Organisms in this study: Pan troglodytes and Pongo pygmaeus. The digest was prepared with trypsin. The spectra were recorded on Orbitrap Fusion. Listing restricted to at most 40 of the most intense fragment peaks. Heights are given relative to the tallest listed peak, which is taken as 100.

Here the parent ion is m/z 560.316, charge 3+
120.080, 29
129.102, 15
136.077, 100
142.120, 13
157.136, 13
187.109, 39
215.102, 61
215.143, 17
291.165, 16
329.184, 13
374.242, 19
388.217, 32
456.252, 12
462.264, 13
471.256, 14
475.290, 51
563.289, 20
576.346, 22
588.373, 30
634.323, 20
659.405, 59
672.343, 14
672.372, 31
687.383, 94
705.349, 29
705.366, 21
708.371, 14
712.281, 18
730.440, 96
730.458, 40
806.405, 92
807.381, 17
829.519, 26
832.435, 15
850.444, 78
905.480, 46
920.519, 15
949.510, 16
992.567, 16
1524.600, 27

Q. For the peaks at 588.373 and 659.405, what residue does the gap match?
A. With a residue mass of 71.037, alanine (A) matches the gap of 71.032.

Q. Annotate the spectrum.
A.
374.24 y3
475.29 y4
588.37 y5
659.41 y6
730.44 y7
829.52 y8
992.57 y9
462.26 b4
687.38 b6
850.44 b7
949.51 b8
129.10 y1-H2O
388.22 b3-NH3
832.44 b7-H2O
136.08 imm(Y)

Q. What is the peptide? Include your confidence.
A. {"KYLGPQYVAAITNLK": "secure, 99%"}

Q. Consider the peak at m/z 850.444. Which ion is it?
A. It is b7 at m/z 850.444: the first 7 residues (KYLGPQY), charge 1+.

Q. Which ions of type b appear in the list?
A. b4, b6, b7 and b8.

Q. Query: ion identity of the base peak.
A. m/z 136.077 is imm(Y): the immonium ion of tyrosine.